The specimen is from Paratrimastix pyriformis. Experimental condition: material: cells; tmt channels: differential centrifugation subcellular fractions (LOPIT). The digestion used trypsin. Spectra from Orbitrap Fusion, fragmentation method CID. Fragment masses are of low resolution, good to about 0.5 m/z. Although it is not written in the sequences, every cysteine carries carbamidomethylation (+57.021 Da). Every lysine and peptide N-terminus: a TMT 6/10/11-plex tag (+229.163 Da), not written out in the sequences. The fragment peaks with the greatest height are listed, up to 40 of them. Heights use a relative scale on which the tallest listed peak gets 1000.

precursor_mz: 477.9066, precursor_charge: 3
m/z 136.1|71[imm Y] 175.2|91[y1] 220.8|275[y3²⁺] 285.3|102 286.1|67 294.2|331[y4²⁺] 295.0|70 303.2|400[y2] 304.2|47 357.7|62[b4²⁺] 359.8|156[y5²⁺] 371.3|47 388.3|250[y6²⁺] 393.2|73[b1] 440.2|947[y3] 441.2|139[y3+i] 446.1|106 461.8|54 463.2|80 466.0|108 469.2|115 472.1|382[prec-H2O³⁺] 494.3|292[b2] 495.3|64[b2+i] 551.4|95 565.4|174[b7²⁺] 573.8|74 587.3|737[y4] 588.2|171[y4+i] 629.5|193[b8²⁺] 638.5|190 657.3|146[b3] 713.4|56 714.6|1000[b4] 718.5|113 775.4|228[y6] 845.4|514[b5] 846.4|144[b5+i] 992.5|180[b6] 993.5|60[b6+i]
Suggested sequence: YTYGMFHQR, very strong
PTMs: only the fixed ones
Calculated mass: 1430.6968 Da
Bonds covered: 8 of 8
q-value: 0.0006
From protein: Alpha-1,4 glucan phosphorylase (PAPYR_3115, A0ABQ8UUU0)
Position in protein: 215-223
Residues whose order the peaks leave open: none